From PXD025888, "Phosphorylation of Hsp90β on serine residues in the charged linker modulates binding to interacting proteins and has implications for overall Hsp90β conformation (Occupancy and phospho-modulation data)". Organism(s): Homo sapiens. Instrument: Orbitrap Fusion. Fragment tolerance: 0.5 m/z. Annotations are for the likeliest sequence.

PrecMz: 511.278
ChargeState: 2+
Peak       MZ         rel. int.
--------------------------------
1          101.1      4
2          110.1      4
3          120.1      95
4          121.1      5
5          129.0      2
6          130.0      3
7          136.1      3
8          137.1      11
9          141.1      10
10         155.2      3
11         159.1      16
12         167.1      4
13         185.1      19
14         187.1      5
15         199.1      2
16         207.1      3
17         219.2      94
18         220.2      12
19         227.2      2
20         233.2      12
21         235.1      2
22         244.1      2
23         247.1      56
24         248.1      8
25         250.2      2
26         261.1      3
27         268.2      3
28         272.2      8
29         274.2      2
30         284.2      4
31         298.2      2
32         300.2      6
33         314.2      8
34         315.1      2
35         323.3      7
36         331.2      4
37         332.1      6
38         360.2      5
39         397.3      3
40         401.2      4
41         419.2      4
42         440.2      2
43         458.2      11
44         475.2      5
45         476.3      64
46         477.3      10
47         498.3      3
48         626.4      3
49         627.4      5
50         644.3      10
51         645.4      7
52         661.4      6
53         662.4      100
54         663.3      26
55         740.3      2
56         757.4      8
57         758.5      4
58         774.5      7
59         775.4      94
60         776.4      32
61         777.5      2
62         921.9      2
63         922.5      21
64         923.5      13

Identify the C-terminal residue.
R = arginine.

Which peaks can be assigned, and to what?
662.4 = y5 | 120.1 = F immonium | 775.4 = y6 | 219.2 = a2 | 476.3 = y4 | 247.1 = b2 | 776.4 = y6+i | 663.3 = y5+i | 922.5 = y7 | 185.1 = y1 | 159.1 = W immonium | 923.5 = y7+i | 458.2 = y4-H2O | 644.3 = y5-H2O | 477.3 = y4+i | 314.2 = y2-H2O | 757.4 = y6-H2O | 360.2 = b3 | 167.1 = y1-H2O | 401.2 = y3-H2O | 419.2 = y3

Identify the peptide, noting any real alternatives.
VFLWGSFR[Label:13C(6)15N(4)]
Conf.: very strong, 99%

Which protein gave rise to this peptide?
Regulator of chromosome condensation (RCC1, P18754), residues 140 to 147.

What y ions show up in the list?
y1, y3, y4, y5, y6 and y7.

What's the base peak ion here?
The m/z 662.4 peak is y5, meaning the last 5 residues (WGSFR), charge 1+.